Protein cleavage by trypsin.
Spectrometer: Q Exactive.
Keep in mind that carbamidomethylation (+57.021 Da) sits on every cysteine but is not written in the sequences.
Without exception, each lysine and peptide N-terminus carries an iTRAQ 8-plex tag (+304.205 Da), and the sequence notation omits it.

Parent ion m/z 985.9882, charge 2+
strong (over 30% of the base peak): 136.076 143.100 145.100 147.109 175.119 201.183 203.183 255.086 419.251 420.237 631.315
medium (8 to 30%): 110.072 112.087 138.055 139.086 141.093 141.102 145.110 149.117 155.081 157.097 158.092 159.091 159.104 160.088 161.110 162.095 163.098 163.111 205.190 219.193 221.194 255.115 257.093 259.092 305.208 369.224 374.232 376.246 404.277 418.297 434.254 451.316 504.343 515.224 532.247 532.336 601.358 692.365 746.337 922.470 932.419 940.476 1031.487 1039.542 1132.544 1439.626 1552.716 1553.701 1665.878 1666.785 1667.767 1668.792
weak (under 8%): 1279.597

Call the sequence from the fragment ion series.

The precursor's neutral mass is 1969.962 Da, given m/z 985.9882 and charge 2+.

y series, C-terminal residue first, counted from water plus a proton (19.018):
y1 175.119: +156.101 = R
y ion 532.247: +357.128 = a gap that this step does not resolve
y ion 631.315: +99.068 = V
y ion 746.337: +115.022 = D
y ion 932.419: +186.082 = W
y ion 1031.487: +99.068 = V
y ion 1132.544: +101.057 = T
y ion 1279.597: +147.053 = F
y ion 1439.626: +160.029 = C(+57.02)
y ion 1552.716: +113.090 = L/I
The whole peptide (MH+) lies 418.25 above the last y ion, matching N with the terminal +304.21

Here is the b series, read from the N-terminus and starting from a proton (1.007):
b1 419.251: +418.244 = N with the terminal +304.21
b2 532.336: +113.085 = L/I
b3 692.365: +160.029 = C(+57.02)
b5 940.476: +248.111 = a gap consistent with F + T
b6 1039.542: +99.066 = V

Partial sequence: NLCFTVWDV[357.128]R. L = Leu or Ile.

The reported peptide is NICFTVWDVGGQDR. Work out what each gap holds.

The gap of 357.128 is GGQD, calculated 357.128.
Its calculated mass is 1969.962 Da, and the precursor gives 1969.962.

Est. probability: 99%
Fragment annotation: 419.251 -> b(1), 631.315 -> y(6), 175.119 -> y(1), 532.336 -> b(2), 305.208 -> whole tag, 504.343 -> a(2), 692.365 -> b(3), 159.091 -> imm W, 532.247 -> y(5), 158.092 -> y(1)-NH3, 932.419 -> y(8), 1439.626 -> y(12), 922.470 -> b(5)-H2O, 746.337 -> y(7), 1132.544 -> y(10), 112.087 -> imm R-NH3, 940.476 -> b(5), 515.224 -> y(5)-NH3, 1031.487 -> y(9), 1552.716 -> y(13), 1039.542 -> b(6), 1279.597 -> y(11)